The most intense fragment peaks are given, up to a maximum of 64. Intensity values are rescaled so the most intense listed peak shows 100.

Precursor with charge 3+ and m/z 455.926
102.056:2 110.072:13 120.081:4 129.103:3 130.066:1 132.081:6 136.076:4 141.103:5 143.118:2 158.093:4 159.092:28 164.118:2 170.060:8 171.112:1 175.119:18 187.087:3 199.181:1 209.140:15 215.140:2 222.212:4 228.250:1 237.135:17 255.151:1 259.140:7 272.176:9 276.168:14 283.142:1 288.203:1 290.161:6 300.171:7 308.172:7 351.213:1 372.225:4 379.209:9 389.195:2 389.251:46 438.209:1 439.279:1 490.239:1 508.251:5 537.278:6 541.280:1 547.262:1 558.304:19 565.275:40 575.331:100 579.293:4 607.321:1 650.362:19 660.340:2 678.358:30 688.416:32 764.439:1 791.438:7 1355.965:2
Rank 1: HVAAEGLLWLTR (confidence 99%)
Formula: C63H100N18O16
Calculated monoisotopic mass: 1364.7565 Da
Explained intensity: 89%
Bond coverage: 10 of 11
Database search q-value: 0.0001
Protein match: Glycolipid transfer protein domain-containing protein (BJF96_g5404, A0A2J8CS32)
Observed mass: 1364.756 Da
Residues the ladder does not order: H1-V2
Peaks accounted for: Imm-E at 102.06 | Imm-H at 110.07 | internal-VA-CO at 143.12 | y1-NH3+ at 158.09 | Imm-W at 159.09 | internal-VA at 171.11 | y1+ at 175.12 | a2+ at 209.14 | internal-LT at 215.14 | b2+ at 237.14 | y2-NH3+ at 259.14 | internal-LW-CO at 272.18 | y2+ at 276.17 | b6++ at 283.14 | b3-H2O+ at 290.16 | internal-LW at 300.17 | b3+ at 308.17 | a4+ at 351.21 | y3-NH3+ at 372.23 | b4+ at 379.21 | y3+ at 389.25 | b5-H2O+ at 490.24 | b5+ at 508.25 | a6+ at 537.28 | b6-H2O+ at 547.26 | y4-NH3+ at 558.30 | b6+ at 565.28 | y4+ at 575.33 | a7+ at 650.36 | b7+ at 678.36 | y5+ at 688.42 | b8+ at 791.44

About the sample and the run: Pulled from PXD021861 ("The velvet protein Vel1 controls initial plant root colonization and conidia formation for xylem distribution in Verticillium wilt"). The sample was taken from Verticillium dahliae JR2. Sample details: strain: JR2; material: mycelium; medium: potato dextrose medium; time: 72 h growth; extract: GFP-Trap affinity pull-down. Proteins were proteolysed with trypsin. Run on Q Exactive HF. Fragments with a clear isotope pattern were recalculated as singly charged ions.